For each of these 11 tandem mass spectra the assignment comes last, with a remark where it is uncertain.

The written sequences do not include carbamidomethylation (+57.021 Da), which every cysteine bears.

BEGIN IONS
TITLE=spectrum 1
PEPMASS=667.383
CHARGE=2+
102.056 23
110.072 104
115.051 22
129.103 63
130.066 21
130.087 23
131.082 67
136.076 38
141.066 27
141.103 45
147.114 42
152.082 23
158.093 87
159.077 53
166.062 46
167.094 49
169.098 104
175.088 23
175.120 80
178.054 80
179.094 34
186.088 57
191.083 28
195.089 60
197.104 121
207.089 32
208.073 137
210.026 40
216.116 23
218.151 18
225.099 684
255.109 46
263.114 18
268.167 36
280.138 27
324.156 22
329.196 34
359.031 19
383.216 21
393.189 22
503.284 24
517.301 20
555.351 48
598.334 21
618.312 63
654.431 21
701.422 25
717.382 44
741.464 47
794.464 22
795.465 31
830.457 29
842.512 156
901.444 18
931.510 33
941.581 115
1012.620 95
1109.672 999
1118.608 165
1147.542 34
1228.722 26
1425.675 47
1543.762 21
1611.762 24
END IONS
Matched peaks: 110.072 [Imm-H]; 141.103 [int(PA-28)]; 158.093 [y1-17]; 169.098 [int(PA)]; 175.120 [y1]; 197.104 [a2]; 207.089 [b2-18]; 225.099 [b2]; 268.167 [int(PAV)]; 329.196 [y3]; 393.189 [b4]; 654.431 [y6]; 741.464 [y7]; 842.512 [y8]; 941.581 [y9]; 1012.620 [y10]; 1109.672 [y11]; 1228.722 [y12-18]
Call: SHPAVTSVIIGPR
Est. probability: 99%
Runners-up: none
Formula: C59H100N18O17; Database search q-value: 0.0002

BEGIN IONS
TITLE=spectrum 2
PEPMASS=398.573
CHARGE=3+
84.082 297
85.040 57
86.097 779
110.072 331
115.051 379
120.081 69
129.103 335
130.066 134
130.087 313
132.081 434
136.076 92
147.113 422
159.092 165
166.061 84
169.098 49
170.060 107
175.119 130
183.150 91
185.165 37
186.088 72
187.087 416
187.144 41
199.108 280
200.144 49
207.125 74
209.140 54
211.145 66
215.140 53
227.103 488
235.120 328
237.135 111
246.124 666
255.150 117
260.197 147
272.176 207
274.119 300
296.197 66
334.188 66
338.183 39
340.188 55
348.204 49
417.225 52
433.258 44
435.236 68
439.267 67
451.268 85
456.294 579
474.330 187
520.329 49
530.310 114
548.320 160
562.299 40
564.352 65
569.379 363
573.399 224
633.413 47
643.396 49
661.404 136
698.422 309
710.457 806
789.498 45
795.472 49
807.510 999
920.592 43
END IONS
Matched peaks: 84.082 [Imm-K-17]; 86.097 [Imm-L/I]; 110.072 [Imm-H]; 129.103 [y1-18]; 130.087 [y1-17]; 147.113 [y1]; 159.092 [Imm-W]; 183.150 [int(LP-28)]; 187.144 [y3^2+]; 207.125 [int(PH-28)]; 209.140 [int(HV-28)]; 211.145 [int(LP)]; 215.140 [int(TL)]; 235.120 [int(PH)]; 237.135 [int(HV)]; 246.124 [a2]; 260.197 [y2]; 274.119 [b2]; 334.188 [int(PHV)]; 338.183 [int(HVT)]; 348.204 [int(LPH)]; 435.236 [int(PHVT)]; 451.268 [int(HVTL)]; 474.330 [y4]; 548.320 [int(PHVTL)]; 573.399 [y5]; 661.404 [int(PHVTLL)]; 710.457 [y6]; 789.498 [y7-18]; 807.510 [y7]; 920.592 [y8]
Call: SWLPHVTLLK
Est. probability: 99%
Runners-up: none
Formula: C58H92N14O13; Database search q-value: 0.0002

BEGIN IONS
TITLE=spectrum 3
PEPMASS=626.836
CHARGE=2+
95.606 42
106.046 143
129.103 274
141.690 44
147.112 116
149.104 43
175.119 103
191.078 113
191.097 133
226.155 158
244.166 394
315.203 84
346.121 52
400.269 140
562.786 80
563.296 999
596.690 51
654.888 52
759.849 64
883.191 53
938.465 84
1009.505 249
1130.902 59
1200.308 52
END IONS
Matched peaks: 129.103 [y1-18]; 147.112 [y1]; 226.155 [b2]; 244.166 [y2]; 315.203 [y3]; 562.786 [y11^2+]; 938.465 [b9]; 1009.505 [b10]
Call: KPQQNAAAEAPK
Est. probability: 90%
Runners-up: none
Formula: C53H89N17O18; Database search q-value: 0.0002

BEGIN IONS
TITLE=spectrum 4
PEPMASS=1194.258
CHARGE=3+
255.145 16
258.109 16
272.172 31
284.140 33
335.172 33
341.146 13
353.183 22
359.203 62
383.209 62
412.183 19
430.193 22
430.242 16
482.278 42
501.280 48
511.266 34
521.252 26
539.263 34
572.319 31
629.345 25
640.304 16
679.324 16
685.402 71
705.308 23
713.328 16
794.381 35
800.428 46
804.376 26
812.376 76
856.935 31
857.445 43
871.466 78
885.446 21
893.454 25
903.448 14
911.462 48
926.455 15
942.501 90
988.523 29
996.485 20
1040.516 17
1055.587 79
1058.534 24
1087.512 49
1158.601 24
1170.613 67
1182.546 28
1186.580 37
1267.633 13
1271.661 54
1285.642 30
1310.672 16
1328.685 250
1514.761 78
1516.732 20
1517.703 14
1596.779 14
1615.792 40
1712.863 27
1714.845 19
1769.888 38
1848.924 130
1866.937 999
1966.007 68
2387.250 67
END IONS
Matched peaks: 255.145 [y2-17]; 258.109 [b3]; 272.172 [y2]; 284.140 [int(PW)]; 353.183 [int(PGPT)]; 359.203 [y3]; 383.209 [int(PWV)]; 412.183 [b5-18]; 430.193 [b5]; 430.242 [y4]; 482.278 [int(PWVV)]; 501.280 [y5]; 539.263 [int(PGPTW)]; 572.319 [y6]; 629.345 [int(PWVVF)]; 685.402 [y7]; 713.328 [b7]; 794.381 [b8-18]; 800.428 [y8]; 856.935 [y17^2+]; 871.466 [y9]; 885.446 [y18^2+]; 893.454 [b9-18]; 911.462 [b9]; 942.501 [y10]; 1040.516 [b10-18]; 1055.587 [y11]; 1058.534 [b10]; 1170.613 [y12]; 1271.661 [y13]; 1310.672 [y14-18]; 1328.685 [y14]; 1514.761 [y15]; 1712.863 [y17]; 1714.845 [b16]; 1769.888 [y18]; 1848.924 [y19-18]; 1866.937 [y19]; 1966.007 [y20]
Call: AADATPWVVFLDDDVVPGPTWGTDLAADLAAASPR
Est. probability: 99%
Runners-up: none
Formula: C162H242N40O52; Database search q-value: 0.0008

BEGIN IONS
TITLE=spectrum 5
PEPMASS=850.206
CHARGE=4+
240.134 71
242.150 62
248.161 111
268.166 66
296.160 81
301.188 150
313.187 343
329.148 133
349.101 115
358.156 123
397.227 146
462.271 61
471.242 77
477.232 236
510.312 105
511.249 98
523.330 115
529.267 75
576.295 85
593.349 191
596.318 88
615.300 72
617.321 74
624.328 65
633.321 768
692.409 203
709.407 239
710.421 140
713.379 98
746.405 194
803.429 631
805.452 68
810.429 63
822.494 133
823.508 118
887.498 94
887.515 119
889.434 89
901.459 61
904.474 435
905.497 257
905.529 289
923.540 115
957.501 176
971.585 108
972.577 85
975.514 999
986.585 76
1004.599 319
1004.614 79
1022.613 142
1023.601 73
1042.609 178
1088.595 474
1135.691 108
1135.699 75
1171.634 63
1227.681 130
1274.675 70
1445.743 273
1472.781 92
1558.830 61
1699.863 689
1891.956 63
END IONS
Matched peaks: 248.161 [y2]; 296.160 [b3-17]; 313.187 [b3]; 329.148 [int(VND)]; 349.101 [int(CGM)]; 397.227 [int(PLW)]; 477.232 [y4]; 510.312 [int(IPLW)]; 523.330 [b5]; 576.295 [y5]; 633.321 [y6]; 709.407 [b6]; 710.421 [int(PLWLTV)]; 746.405 [y7]; 803.429 [y8]; 822.494 [b7]; 904.474 [y9]; 905.529 [b8-18]; 923.540 [b8]; 957.501 [y10-18]; 975.514 [y10]; 1004.599 [b9-18]; 1022.613 [b9]; 1088.595 [y11]; 1135.691 [b10]; 1274.675 [y12]; 1445.743 [y14]; 1558.830 [y15]
Call: QAIPLWLTVICGMLGSVLGNWLATGIGVNDTK
Est. probability: 98%
Runners-up: none
Formula: C154H249N39O43S2; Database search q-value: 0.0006

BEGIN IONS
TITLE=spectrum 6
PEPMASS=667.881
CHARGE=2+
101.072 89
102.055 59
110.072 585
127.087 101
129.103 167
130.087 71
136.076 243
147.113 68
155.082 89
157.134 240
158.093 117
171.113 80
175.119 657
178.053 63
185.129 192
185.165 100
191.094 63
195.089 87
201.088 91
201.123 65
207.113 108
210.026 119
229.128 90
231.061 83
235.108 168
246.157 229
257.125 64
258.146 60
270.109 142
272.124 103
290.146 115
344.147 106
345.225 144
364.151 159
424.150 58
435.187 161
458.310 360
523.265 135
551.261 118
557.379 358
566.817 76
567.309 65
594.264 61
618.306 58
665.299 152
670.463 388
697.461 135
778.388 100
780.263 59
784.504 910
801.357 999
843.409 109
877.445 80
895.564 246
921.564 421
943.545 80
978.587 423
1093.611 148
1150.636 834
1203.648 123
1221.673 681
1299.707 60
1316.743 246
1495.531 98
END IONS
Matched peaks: 110.072 [Imm-H]; 157.134 [a2]; 158.093 [y1-17]; 171.113 [int(VA)]; 175.119 [y1]; 185.129 [b2]; 195.089 [int(GH)]; 229.128 [y2-17]; 246.157 [y2]; 345.225 [y3]; 458.310 [y4]; 523.265 [a6]; 551.261 [b6]; 557.379 [y5]; 566.817 [y11-18^2+]; 567.309 [y11-17^2+]; 665.299 [b7]; 670.463 [y6]; 778.388 [b8]; 784.504 [y7]; 921.564 [y8]; 978.587 [y9]; 1093.611 [y10]; 1150.636 [y11]; 1221.673 [y12]
Call: LAGDGHNLVLVAR
Est. probability: 99%
Runners-up: none
Formula: C58H99N19O17; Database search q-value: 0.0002

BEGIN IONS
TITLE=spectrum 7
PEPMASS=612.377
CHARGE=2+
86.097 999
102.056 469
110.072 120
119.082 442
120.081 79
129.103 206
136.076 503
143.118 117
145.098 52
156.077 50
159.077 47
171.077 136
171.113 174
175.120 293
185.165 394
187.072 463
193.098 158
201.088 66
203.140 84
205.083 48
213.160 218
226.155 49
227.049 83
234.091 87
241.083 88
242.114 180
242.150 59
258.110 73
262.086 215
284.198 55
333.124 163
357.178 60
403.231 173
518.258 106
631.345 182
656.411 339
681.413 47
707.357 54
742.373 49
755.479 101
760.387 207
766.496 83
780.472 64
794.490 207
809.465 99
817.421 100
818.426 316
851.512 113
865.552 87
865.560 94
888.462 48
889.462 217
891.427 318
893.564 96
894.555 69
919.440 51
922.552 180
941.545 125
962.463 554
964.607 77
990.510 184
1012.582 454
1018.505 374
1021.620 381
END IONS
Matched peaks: 86.097 [Imm-L/I]; 102.056 [Imm-E]; 203.140 [y2]; 242.150 [y3-18]; 681.413 [b6]; 766.496 [a7]; 794.490 [b7]; 893.564 [b8]; 964.607 [b9]; 1021.620 [b10]
Call: RKPVAELVAGLA
Est. probability: 90%
Runners-up: none
Formula: C55H98N16O15; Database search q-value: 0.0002

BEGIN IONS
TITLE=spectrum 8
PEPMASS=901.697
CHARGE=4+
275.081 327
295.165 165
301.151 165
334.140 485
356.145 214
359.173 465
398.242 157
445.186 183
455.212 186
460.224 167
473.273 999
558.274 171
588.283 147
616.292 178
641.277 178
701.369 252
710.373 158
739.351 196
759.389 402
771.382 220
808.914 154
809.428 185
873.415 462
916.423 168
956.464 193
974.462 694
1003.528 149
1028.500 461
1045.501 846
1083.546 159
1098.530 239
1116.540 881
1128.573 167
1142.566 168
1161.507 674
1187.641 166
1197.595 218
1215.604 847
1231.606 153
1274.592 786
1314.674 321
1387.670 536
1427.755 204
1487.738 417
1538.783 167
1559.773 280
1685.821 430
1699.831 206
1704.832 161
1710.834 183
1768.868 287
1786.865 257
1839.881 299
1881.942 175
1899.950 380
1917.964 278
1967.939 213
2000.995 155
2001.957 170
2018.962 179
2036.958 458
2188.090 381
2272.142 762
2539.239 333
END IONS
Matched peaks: 295.165 [y2]; 334.140 [b3-18]; 739.351 [y7]; 1142.566 [b11-18]; 1538.783 [b15]; 1710.834 [b17]; 1839.881 [b18]; 1967.939 [b20]; 2036.958 [b21-18]; 2539.239 [b26]
Call: YSTPEEVAALVGHLAGDEAGSITAQALNVCGGLGIY
Est. probability: 60%
Runners-up: none

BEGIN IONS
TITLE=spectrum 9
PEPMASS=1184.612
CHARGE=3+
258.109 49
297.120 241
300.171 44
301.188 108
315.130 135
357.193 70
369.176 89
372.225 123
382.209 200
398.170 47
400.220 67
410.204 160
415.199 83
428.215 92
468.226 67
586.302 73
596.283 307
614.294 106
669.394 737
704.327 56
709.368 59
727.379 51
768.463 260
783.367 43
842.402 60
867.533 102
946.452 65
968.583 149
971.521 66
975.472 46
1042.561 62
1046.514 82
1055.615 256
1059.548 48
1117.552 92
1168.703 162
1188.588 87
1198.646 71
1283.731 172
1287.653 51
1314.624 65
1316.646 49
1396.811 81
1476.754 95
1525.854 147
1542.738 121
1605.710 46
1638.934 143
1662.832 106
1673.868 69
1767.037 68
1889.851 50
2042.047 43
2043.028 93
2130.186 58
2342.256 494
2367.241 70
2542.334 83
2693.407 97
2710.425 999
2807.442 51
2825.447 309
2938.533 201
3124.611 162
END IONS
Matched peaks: 258.109 [b2]; 297.120 [b3-18]; 300.171 [int(LW)]; 301.188 [y3]; 315.130 [b3]; 357.193 [int(GLW)]; 369.176 [int(PAAE)]; 372.225 [y4]; 400.220 [a4]; 410.204 [b4-18]; 415.199 [int(WLD)]; 428.215 [b4]; 586.302 [a5]; 596.283 [b5-18]; 614.294 [b5]; 669.394 [y7]; 704.327 [int(PDFSEK)]; 709.368 [b6-18]; 727.379 [b6]; 768.463 [y8]; 842.402 [b7]; 867.533 [y9]; 968.583 [y10]; 1055.615 [y11]; 1168.703 [y12]; 1283.731 [y13]; 1396.811 [y14]; 1525.854 [y15]; 1638.934 [y16]; 1767.037 [y17]; 2130.186 [y20]; 2342.256 [y22]; 2542.334 [y24]; 2693.407 [y26-17]; 2710.425 [y26]; 2807.442 [y27-18]; 2825.447 [y27]; 2938.533 [y28]; 3124.611 [y29]
Call: EQGLWLDPAAEPDFSEKLELDLSTVVPSIAGPK
Est. probability: 99%
Runners-up: none
Formula: C161H251N37O53; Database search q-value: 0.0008

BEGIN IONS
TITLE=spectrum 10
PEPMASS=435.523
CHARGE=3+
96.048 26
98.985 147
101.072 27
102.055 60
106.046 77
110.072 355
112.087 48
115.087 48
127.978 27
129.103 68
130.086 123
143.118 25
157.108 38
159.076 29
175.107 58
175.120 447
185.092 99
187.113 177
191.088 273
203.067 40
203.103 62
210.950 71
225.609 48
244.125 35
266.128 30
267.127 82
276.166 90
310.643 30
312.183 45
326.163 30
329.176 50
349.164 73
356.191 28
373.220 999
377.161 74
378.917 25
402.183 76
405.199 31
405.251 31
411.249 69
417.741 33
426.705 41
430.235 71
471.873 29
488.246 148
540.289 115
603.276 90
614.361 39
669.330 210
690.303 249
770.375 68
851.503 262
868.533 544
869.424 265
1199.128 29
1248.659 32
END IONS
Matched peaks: 110.072 [Imm-H]; 112.087 [Imm-R-17]; 157.108 [y1-18]; 175.107 [int(TT-28)]; 175.120 [y1]; 185.092 [int(TT-18)]; 187.113 [y3^2+]; 203.067 [int(SD)]; 203.103 [int(TT)]; 276.166 [y2]; 349.164 [b4-64]; 356.191 [y3-17]; 373.220 [y3]; 488.246 [y4]; 603.276 [y5]; 690.303 [y6]
Call: M[Oxidation]GAHTTSDDPTR
Est. probability: 98%
Runners-up: none
Formula: C50H81N17O22S; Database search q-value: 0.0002

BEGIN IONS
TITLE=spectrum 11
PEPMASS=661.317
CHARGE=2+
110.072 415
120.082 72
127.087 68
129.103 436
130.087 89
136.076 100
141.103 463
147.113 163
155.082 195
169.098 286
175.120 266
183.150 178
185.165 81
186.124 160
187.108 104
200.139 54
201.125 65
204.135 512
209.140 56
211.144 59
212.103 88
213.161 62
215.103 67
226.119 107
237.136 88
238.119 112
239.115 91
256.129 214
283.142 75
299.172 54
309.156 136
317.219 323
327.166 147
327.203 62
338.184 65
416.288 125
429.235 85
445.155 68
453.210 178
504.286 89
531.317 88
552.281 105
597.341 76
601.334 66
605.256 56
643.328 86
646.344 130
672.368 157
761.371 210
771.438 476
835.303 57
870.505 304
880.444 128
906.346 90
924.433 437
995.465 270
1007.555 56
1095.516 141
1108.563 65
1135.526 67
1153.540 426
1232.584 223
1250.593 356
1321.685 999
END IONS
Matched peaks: 127.087 [int(PG-28)]; 129.103 [y1-18]; 130.087 [y1-17]; 136.076 [Imm-Y]; 141.103 [a2]; 147.113 [y1]; 155.082 [int(PG)]; 169.098 [b2]; 185.165 [int(VL-28)]; 186.124 [y2-18]; 187.108 [y2-17]; 204.135 [y2]; 213.161 [int(VL)]; 215.103 [int(DV)]; 226.119 [b3]; 238.119 [int(PGT-18)]; 256.129 [int(PGT)]; 299.172 [a4]; 309.156 [b4-18]; 317.219 [y3]; 327.166 [b4]; 416.288 [y4]; 445.155 [int(DDDV)]; 531.317 [y5]; 605.256 [int(PGTAYD)]; 646.344 [y6]; 761.371 [y7]; 906.346 [b9]; 924.433 [y8]; 995.465 [y9]; 1135.526 [y11-18]; 1153.540 [y11]; 1232.584 [y12-18]; 1250.593 [y12]
Call: APGTAYDDDVLGK
Est. probability: 99%
Runners-up: none
Formula: C57H88N14O22; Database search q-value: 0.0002

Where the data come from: Biological source: Streptomyces rimosus subsp. rimosus. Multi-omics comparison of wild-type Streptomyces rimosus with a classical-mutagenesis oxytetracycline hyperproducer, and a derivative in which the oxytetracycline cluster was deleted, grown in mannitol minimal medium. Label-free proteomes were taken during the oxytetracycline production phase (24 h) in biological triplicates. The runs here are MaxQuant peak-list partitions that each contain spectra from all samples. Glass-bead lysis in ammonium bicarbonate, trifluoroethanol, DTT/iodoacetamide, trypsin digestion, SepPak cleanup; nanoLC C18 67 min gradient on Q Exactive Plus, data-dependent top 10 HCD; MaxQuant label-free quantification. Digestion: trypsin. Fragments with a clear isotope pattern were recalculated as singly charged ions.